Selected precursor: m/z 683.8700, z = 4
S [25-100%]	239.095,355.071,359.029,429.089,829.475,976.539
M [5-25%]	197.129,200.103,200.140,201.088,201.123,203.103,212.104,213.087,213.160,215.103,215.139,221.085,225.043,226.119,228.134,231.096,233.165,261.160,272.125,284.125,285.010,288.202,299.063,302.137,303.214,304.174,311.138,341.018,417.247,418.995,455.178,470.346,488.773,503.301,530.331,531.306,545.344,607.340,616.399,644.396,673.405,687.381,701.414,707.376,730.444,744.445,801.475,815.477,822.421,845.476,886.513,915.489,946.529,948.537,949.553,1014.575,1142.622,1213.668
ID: FRVQIGQFLTEAEAQQAAAQLERK (confident, 99%)
Formula: C120H194N36O37; Mass error: +3.8 ppm; Source protein: Probable endolytic peptidoglycan transglycosylase RlpA (rlpA, A0A0K2GDM7); Taxon: Nitrospira moscoviensis; Precursor neutral mass: 2731.451 Da; Residues whose order the peaks leave open: F1-R2, V3-Q4, T10-E11, A12-E13, L21-E22, R23-K24
Ions assigned:
272.125,int AEA
284.125,int TEA-H2O
302.137,int TEA
303.214,y2
304.174,b2
488.773,b8++
531.306,b4
545.344,y4
607.340,y11++
616.399,a5
644.396,b5
673.405,y5
701.414,b6
707.376,y13++
744.445,y6
801.475,a7
815.477,y7
822.421,y15++
829.475,b7
886.513,y8
976.539,b8
1014.575,y9
1142.622,y10
1213.668,y11

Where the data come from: The sample under study is from Nitrospira moscoviensis. The sample: strain: M-1; genome: NZ_CP011801.1; material: cells; medium: NOB mineral salts medium with nitrite; setting: membrane bioreactor, steady state; extract: membrane protein fraction (DDM solubilised). enzyme=trypsin. Mass spectrometer used: Q Exactive.